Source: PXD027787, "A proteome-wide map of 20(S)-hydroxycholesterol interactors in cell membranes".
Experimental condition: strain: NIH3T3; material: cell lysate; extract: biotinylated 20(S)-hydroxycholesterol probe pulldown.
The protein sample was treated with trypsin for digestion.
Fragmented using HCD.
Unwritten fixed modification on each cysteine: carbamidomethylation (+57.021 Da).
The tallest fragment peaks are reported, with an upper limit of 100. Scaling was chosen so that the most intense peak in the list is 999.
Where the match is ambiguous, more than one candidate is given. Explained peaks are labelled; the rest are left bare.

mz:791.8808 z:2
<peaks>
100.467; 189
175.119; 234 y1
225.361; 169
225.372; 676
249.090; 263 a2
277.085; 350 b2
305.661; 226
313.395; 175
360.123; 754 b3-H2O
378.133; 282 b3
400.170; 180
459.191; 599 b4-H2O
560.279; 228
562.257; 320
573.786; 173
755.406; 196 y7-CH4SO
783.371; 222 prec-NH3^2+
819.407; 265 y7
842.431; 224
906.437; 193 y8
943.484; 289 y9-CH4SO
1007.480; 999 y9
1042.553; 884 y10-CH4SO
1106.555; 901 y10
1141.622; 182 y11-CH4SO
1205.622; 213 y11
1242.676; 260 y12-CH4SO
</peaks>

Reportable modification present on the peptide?
Yes, report oxidation on M1 and oxidation on M9.

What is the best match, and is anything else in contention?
{"M[+15.9949]ETVVTSPM[+15.9949]EGTIR": 0.90}

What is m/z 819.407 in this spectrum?
The peak at m/z 819.407 is y7: the last 7 residues (PMEGTIR), charge 1+.

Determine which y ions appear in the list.
y1, y7, y8, y9, y10 and y11.

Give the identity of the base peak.
m/z: 1007.480 | Ion: y9 | Description: the last 9 residues (TSPMEGTIR), charge 1+

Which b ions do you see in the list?
b2 and b3.